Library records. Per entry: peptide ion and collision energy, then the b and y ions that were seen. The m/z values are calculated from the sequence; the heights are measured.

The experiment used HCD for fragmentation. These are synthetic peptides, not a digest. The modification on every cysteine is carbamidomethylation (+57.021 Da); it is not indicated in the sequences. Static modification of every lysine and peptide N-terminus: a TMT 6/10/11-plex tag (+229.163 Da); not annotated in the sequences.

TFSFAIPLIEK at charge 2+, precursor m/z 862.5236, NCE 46
	(331.218 620) [b(1)+]
	(376.276 470) [y(1)+]
	(478.286 430) [b(2)+]
	(505.318 330) [y(2)+]
	(565.318 1000) [b(3)+]
	(618.402 200) [y(3)+]
	(712.387 970) [b(4)+]
	(731.486 80) [y(4)+]
	(783.424 850) [b(5)+]
	(828.539 340) [y(5)+]
	(896.508 140) [b(6)+]
	(941.623 20) [y(6)+]

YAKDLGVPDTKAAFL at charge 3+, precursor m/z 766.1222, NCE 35
	(279.170 60) [y(2)+]
	(393.234 150) [b(1)+]
	(411.268 50) [b(3)++]
	(464.271 50) [b(2)+]
	(468.781 1000) [b(4)++]
	(525.323 190) [b(5)++]
	(546.319 70) [y(8)++]
	(553.834 880) [b(6)++]
	(603.368 550) [b(7)++]
	(651.895 10) [b(8)++]
	(709.408 150) [b(9)++]
	(759.932 10) [b(10)++]
	(778.502 30) [y(5)+]
	(821.529 10) [b(3)+]
	(879.550 130) [y(6)+]
	(917.048 20) [y(13)++]
	(936.555 50) [b(4)+]
	(952.567 30) [y(14)++]
	(994.577 20) [y(7)+]
	(1049.640 40) [b(5)+]
	(1091.630 280) [y(8)+]
	(1106.661 80) [b(6)+]
	(1190.698 10) [y(9)+]
	(1205.729 80) [b(7)+]
	(1247.720 30) [y(10)+]
	(1360.804 30) [y(11)+]

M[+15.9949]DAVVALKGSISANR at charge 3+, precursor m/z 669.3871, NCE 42
	(175.119 1000) [y(1)+]
	(289.162 65) [y(2)+]
	(360.199 130) [y(3)+]
	(377.206 43) [b(1)+]
	(447.231 174) [y(4)+]
	(492.233 109) [b(2)+]
	(531.317 152) [y(8)++]
	(560.315 87) [y(5)+]
	(563.270 109) [b(3)+]
	(587.859 174) [y(9)++]
	(623.377 304) [y(10)++]
	(647.347 109) [y(6)+]
	(651.896 65) [b(8)++]
	(662.338 152) [b(4)+]
	(672.912 239) [y(11)++]
	(704.369 500) [y(7)+]
	(722.446 152) [y(12)++]
	(723.923 43) [b(10)++]
	(757.964 391) [y(13)++]
	(761.406 43) [b(5)+]
	(815.478 217) [y(14)++]
	(832.444 43) [b(6)+]
	(1061.626 109) [y(8)+]
	(1174.711 87) [y(9)+]
	(1245.748 130) [y(10)+]
	(1344.816 109) [y(11)+]
	(1359.807 43) [b(9)+]

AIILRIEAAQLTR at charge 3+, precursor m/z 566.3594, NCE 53
	(175.119 740) [y(1)+]
	(276.167 90) [y(2)+]
	(301.207 850) [b(1)+]
	(389.251 60) [y(3)+]
	(398.784 90) [b(5)++]
	(414.291 1000) [b(2)+]
	(517.309 50) [y(4)+]
	(519.847 280) [b(7)++]
	(527.375 630) [b(3)+]
	(555.366 80) [b(8)++]
	(590.884 30) [b(9)++]
	(640.460 130) [b(4)+]
	(654.914 40) [b(10)++]
	(659.383 150) [y(6)+]
	(788.426 100) [y(7)+]
	(901.510 80) [y(8)+]

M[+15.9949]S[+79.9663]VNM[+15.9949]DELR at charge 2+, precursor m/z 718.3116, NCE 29
	(175.119 410) [y(1)+]
	(288.203 1000) [y(2)+]
	(377.206 190) [b(1)+]
	(417.246 880) [y(3)+]
	(532.273 120) [y(4)+]
	(544.204 150) [b(2)+]
	(679.308 140) [y(5)+]
	(757.315 80) [b(4)+]
	(793.351 180) [y(6)+]
	(892.419 300) [y(7)+]
	(904.351 40) [b(5)+]
	(1019.378 110) [b(6)+]
	(1059.418 60) [y(8)+]
	(1148.420 110) [b(7)+]
	(1261.504 30) [b(8)+]